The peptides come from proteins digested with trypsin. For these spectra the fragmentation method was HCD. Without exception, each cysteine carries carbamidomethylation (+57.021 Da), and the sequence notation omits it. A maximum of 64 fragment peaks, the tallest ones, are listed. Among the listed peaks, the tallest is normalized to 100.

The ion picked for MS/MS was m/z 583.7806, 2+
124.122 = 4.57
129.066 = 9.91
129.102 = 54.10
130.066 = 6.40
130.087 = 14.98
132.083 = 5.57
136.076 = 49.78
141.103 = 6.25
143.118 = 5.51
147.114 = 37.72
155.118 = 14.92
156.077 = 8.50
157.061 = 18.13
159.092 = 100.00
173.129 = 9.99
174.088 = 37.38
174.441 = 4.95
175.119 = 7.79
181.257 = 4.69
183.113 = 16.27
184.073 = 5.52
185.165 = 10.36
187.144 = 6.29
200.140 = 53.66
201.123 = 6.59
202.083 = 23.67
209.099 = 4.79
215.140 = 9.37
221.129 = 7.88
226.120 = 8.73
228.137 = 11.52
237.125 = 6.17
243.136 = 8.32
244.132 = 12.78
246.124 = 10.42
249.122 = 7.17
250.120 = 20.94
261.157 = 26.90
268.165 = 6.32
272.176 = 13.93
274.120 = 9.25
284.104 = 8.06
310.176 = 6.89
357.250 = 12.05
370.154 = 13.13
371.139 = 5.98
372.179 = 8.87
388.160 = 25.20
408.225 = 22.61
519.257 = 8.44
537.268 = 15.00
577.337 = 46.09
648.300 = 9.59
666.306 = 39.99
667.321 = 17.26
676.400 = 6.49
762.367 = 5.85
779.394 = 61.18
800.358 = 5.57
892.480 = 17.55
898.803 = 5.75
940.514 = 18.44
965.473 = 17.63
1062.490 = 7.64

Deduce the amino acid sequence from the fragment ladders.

The uncharged mass of the precursor at m/z 583.7806 (2+) is 1165.547 Da.

Series: y; read from: C-terminus; start: water plus a proton (19.018):
y1 147.114: +128.096 = K
y2 261.157: +114.043 = N
y3 408.225: +147.068 = F
y4 537.268: +129.043 = E
y5 666.306: +129.038 = E
y6 779.394: +113.088 = L/I
y7 965.473: +186.079 = W
Step from the last y ion to MH+: 201.08 = tentatively N + S, order unknown

b series, N-terminal end first, starting from the mass of a proton (1.007):
b2 202.083: +201.076 = tentatively N + S, order unknown
b3 388.160: +186.077 = W

What the steps support is [201.076]WLEEFNK; they leave the rest open. Each L may be isoleucine.

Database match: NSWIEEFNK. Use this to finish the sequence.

- NS: calculated 201.075, observed 201.076
Whole peptide: calculated 1165.540 Da, measured 1165.547.

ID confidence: 99%
What each peak is: 159.092: W immonium | 779.394: y6 | 129.102: y1-H2O | 666.306: y5 | 147.114: y1 | 174.088: a2 | 261.157: y2 | 388.160: b3 | 202.083: b2 | 408.225: y3 | 965.473: y7 | 537.268: y4 | 130.087: y1-NH3 | 370.154: b3-H2O | 244.132: y2-NH3 | 246.124: SW-CO internal | 648.300: y5-H2O | 215.140: IE-CO internal | 274.120: SW internal | 372.179: IEE internal | 519.257: y4-H2O | 243.136: IE internal | 371.139: b3-NH3 | 762.367: y6-NH3 | 184.073: b2-H2O